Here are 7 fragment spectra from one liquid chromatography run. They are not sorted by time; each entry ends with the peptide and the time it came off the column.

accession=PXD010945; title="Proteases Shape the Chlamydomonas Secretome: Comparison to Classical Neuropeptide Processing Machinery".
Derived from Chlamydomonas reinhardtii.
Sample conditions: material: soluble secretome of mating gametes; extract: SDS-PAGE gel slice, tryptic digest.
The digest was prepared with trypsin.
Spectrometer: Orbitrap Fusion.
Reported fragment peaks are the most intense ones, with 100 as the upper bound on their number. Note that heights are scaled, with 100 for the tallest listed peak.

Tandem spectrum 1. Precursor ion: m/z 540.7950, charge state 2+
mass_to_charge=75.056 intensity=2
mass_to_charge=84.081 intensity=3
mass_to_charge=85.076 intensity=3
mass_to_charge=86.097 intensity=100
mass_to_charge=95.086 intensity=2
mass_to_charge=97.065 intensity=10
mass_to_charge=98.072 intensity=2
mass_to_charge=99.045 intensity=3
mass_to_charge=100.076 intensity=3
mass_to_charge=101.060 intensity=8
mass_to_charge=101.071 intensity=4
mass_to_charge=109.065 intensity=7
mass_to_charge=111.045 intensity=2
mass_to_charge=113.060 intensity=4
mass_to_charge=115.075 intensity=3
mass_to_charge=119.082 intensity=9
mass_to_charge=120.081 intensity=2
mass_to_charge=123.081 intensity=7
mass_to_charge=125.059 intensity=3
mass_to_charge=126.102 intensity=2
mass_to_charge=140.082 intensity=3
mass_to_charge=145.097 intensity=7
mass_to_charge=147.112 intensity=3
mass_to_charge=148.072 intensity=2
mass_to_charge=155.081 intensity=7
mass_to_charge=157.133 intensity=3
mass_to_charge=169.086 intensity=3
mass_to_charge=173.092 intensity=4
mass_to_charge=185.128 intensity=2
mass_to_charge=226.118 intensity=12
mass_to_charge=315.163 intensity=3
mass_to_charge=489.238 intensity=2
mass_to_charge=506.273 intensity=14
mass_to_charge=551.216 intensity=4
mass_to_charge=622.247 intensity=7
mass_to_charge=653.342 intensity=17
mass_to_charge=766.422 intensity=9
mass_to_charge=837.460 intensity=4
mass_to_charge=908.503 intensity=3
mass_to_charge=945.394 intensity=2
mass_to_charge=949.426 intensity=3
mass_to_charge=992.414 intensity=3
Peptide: ATAALFPAYR
Probability correct: 0.99
Peaks accounted for: 86.10 (imm. L/I), 653.34 (y5), 506.27 (y4), 226.12 (b3-H2O), 766.42 (y6), 155.08 (b2-H2O), 145.10 (a2), 837.46 (y7), 173.09 (b2), 908.50 (y8), 315.16 (b4), 157.13 (internal AL-CO), 120.08 (imm. F), 185.13 (internal AL), 489.24 (y4-NH3)
Eluted at 81.2 min

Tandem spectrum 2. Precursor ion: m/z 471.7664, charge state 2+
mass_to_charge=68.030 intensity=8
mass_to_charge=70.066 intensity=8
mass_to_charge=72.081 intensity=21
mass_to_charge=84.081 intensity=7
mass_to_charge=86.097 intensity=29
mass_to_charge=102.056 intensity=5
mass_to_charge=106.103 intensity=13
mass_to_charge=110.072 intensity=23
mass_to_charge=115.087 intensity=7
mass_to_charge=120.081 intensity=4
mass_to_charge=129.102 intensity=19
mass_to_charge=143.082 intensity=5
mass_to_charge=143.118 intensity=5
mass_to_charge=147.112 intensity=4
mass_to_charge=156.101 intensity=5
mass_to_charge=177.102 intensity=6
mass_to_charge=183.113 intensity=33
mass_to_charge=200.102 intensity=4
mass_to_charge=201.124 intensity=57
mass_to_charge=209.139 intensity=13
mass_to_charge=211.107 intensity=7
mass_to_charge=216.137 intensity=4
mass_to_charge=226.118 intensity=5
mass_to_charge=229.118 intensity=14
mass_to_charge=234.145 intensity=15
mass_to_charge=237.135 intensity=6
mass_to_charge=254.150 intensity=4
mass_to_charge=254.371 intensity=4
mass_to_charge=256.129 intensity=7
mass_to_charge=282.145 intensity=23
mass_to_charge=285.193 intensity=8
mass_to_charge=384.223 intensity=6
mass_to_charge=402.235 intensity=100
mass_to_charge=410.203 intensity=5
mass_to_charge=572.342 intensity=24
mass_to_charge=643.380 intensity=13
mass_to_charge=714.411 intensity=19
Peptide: EVAAGIPASK
Probability correct: 0.99
Peaks accounted for: 402.24 (y4), 201.12 (a2), 86.10 (imm. L/I), 572.34 (y6), 282.15 (b3-H2O), 72.08 (imm. V), 714.41 (y8), 129.10 (y1-H2O), 234.15 (y2), 229.12 (b2), 643.38 (y7), 70.07 (imm. P), 115.09 (internal AA-CO), 84.08 (imm. K-NH3), 211.11 (b2-H2O), 256.13 (internal PAS), 384.22 (y4-H2O), 102.06 (a1), 143.08 (internal AA), 410.20 (b5-H2O), 147.11 (y1), 200.10 (internal AAG), 216.14 (y2-H2O)
Eluted at 38.0 min

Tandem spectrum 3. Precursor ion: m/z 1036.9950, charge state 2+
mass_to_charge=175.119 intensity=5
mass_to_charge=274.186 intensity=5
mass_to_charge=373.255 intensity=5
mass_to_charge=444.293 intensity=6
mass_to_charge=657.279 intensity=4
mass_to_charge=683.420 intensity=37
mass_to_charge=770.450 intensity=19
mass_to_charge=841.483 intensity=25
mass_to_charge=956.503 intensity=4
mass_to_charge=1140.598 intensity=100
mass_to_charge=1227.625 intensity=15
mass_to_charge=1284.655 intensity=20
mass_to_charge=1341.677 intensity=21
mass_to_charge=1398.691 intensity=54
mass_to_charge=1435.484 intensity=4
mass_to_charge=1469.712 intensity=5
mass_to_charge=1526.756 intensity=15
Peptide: SSLSGDGAGGGSPSDASPAAAVVR
Probability correct: 0.99
Peaks accounted for: 1140.60 (y12), 1398.69 (y16), 683.42 (y7), 841.48 (y9), 1341.68 (y15), 1284.66 (y14), 770.45 (y8), 1227.63 (y13), 1526.76 (y18), 444.29 (y4), 175.12 (y1), 1469.71 (y17), 274.19 (y2), 373.26 (y3), 956.50 (y10), 657.28 (b8-H2O)
Eluted at 63.1 min

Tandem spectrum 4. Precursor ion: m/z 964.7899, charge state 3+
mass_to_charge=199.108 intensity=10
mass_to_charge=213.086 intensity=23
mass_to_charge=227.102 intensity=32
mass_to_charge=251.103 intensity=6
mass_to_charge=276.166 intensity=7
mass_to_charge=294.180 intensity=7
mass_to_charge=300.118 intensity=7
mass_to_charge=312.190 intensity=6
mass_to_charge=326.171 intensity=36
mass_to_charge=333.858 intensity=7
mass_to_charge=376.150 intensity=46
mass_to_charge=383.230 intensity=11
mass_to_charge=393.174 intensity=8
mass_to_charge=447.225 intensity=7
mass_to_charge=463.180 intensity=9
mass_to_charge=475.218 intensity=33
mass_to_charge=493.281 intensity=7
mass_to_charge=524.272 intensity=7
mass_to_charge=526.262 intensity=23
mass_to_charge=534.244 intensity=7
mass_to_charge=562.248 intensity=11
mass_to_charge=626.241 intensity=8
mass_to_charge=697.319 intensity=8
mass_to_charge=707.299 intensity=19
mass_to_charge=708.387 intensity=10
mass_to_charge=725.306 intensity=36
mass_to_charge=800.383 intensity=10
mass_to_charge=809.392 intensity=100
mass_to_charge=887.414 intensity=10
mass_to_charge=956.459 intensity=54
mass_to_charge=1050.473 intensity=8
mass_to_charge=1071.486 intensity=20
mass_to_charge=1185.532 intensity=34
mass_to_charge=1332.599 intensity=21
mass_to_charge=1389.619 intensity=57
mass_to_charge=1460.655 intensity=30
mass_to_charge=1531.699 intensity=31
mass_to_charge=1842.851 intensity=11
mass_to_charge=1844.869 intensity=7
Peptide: YSPDYVPEVPTIAAGFNDFPWSYTR
Probability correct: 0.99
Peaks accounted for: 809.39 (y6), 1389.62 (y11), 956.46 (y7), 376.15 (internal PDY), 326.17 (internal VPE), 725.31 (b6), 1185.53 (y9), 475.22 (internal PDYV), 227.10 (internal PE), 1531.70 (y13), 1460.66 (y12), 526.26 (y4), 213.09 (internal PD), 1332.60 (y10), 1071.49 (y8), 707.30 (b6-H2O), 383.23 (internal PTIA), 199.11 (internal PT), 463.18 (b4), 1050.47 (b9), 626.24 (b5), 697.32 (a6), 524.27 (internal PEVPT), 294.18 (internal PTI-H2O), 276.17 (y2), 300.12 (internal SPD), 251.10 (b2), 312.19 (internal PTI)
Eluted at 151.9 min

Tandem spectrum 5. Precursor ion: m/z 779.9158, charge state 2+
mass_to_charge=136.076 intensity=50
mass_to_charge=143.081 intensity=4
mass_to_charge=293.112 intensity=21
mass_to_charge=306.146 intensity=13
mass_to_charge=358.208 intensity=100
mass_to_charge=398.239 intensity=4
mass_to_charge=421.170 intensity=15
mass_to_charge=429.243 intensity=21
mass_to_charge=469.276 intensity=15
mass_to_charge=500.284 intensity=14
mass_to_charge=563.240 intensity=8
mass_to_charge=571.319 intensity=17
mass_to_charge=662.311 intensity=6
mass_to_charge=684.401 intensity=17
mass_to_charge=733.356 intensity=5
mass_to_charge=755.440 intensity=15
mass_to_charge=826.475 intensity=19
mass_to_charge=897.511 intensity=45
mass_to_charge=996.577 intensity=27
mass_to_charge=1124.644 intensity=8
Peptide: AAYEQVAAALAAAPGGK
Probability correct: 0.99
Peaks accounted for: 358.21 (y4), 136.08 (imm. Y), 897.51 (y11), 996.58 (y12), 293.11 (internal YE), 429.24 (y5), 826.48 (y10), 684.40 (y8), 571.32 (y7), 421.17 (internal YEQ), 755.44 (y9), 500.28 (y6), 306.15 (b3), 563.24 (b5), 1124.64 (y13), 662.31 (b6), 733.36 (b7), 143.08 (b2)
Eluted at 95.0 min

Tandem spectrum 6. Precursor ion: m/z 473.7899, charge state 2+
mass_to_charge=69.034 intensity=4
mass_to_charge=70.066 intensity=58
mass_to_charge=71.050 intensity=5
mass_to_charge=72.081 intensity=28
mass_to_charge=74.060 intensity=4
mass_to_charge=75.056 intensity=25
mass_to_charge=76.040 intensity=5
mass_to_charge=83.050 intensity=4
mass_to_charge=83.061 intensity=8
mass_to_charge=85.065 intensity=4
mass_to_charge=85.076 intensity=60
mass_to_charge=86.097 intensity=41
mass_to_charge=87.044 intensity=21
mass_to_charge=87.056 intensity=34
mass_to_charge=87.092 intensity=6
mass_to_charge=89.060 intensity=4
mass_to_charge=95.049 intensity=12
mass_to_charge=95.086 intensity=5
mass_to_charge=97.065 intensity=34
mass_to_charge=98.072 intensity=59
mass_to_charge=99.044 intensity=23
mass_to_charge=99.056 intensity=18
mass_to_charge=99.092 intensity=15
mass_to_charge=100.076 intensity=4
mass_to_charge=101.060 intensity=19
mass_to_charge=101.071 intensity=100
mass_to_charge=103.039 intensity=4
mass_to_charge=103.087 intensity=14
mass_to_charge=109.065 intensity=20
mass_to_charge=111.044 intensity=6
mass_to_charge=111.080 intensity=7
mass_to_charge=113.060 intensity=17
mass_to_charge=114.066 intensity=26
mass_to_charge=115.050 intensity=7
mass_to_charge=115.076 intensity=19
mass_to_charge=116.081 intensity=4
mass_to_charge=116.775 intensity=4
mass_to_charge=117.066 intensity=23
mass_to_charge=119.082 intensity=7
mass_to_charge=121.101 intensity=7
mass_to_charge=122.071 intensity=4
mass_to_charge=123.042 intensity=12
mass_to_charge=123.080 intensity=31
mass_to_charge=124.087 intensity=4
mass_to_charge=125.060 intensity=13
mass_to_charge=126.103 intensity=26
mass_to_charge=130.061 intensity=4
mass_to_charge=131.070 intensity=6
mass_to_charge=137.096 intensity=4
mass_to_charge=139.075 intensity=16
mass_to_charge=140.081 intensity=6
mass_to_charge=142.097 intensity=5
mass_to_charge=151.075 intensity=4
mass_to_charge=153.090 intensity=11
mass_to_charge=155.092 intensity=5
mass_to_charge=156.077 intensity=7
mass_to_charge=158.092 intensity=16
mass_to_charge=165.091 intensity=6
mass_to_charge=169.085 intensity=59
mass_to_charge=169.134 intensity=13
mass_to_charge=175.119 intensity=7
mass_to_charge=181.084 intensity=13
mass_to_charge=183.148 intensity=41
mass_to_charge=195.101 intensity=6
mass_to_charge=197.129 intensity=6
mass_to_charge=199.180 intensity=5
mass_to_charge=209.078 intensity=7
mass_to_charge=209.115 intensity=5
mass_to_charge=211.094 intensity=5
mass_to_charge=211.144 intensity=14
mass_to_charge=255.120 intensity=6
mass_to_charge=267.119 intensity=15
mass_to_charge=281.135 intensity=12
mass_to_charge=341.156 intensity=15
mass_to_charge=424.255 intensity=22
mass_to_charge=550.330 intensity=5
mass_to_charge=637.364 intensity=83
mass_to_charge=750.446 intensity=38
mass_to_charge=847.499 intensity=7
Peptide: VPISLVYR
Probability correct: 0.99
Peaks accounted for: 637.36 (y5), 70.07 (imm. P), 86.10 (imm. L/I), 750.45 (y6), 72.08 (imm. V), 424.26 (y7^2), 158.09 (y1-NH3), 169.13 (a2), 175.12 (y1), 847.50 (y7), 197.13 (b2), 550.33 (y4)
Eluted at 80.2 min

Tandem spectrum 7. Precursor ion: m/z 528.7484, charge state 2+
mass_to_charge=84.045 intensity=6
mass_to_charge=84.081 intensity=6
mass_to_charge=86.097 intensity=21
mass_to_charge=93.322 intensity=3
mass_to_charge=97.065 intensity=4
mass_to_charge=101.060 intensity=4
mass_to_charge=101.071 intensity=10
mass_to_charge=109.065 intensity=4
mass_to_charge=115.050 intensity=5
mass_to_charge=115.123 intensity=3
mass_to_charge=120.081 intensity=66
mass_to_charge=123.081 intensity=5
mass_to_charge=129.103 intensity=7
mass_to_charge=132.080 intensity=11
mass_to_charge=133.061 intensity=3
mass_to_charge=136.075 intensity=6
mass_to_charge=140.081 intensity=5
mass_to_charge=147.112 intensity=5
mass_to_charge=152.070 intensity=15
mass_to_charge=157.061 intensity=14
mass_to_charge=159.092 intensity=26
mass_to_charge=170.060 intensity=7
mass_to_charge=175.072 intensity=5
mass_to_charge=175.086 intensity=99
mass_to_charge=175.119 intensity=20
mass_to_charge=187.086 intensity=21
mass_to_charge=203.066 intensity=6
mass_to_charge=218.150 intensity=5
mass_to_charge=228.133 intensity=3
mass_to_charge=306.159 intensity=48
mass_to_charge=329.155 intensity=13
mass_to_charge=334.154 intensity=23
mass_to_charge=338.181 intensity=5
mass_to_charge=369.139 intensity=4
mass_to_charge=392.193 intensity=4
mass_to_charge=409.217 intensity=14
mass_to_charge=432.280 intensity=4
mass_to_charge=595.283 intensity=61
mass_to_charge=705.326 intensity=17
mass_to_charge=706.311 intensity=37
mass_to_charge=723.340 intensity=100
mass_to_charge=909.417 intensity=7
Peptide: FWQGEAYR
Probability correct: 0.99
Peaks accounted for: 723.34 (y6), 120.08 (imm. F), 595.28 (y5), 306.16 (a2), 706.31 (y6-NH3), 159.09 (imm. W), 334.15 (b2), 175.12 (y1), 705.33 (y6-H2O), 409.22 (y3), 101.07 (imm. Q), 909.42 (y7), 136.08 (imm. Y), 84.05 (imm. E-H2O), 338.18 (y2), 392.19 (y3-NH3)
Eluted at 62.2 min